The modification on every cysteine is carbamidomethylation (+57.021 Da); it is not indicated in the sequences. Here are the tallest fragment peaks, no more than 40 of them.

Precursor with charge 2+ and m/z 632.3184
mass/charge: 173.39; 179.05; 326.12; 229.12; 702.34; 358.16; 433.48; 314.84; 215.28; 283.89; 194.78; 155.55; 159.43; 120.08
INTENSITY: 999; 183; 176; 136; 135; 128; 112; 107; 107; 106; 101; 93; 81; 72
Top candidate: DLELIGSPIFC (good)
Theoretical neutral mass: 1262.6217 Da | Mass error: +0.5 ppm | Bond coverage: 4 of 10 | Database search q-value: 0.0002 | Source protein: Proline--tRNA ligase (proS, A0A0D8FWE4) | Peptide ends: one end was not made by the enzyme
Interpreted peaks:
* 120.08 = immonium F
* 179.05 = y1
* 229.12 = b2
* 326.12 = y2
* 358.16 = b3

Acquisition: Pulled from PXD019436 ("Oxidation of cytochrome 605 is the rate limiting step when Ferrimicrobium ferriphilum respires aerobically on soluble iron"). The material is from Ferrimicrobium acidiphilum DSM 19497. Digest: trypsin. Which instrument and fragmentation? Orbitrap Fusion and HCD.